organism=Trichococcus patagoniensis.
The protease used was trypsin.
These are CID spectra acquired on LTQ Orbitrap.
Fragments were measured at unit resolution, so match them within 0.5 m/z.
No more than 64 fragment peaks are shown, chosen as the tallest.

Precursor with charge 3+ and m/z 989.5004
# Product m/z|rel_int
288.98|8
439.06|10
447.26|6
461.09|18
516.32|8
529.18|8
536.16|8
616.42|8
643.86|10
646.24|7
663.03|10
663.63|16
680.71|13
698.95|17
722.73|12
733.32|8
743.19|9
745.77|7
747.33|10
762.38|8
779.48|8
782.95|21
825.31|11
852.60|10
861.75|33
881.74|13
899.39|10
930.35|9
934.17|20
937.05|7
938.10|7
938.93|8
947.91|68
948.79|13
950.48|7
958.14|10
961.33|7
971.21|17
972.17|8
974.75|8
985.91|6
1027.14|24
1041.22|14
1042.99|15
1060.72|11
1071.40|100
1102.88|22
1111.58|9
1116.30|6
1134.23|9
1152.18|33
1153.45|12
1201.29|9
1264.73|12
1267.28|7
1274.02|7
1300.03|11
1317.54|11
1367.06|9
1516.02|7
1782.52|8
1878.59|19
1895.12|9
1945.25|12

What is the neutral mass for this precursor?
A neutral mass of 2965.479 Da follows from (m/z − 1.00728) × 3.

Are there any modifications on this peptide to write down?
Yes. What should be reported: oxidation on M14.

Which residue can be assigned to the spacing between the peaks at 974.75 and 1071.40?
Delta = 96.65; match: proline (P) (residue mass 97.05).

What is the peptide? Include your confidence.
GLQVMDTTASSLSM(ox)DNDIPLVVFNLNR
Estimated probability: 98%
Could also be: none found

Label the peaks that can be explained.
* 1071.40 = y9
* 1152.18 = b22++
* 861.75 = y7
* 663.63 = y5
* 1300.03 = y11
* 1111.58 = y20++
* 938.93 = y16++
* 616.42 = a6
* 516.32 = y4
* 974.75 = y8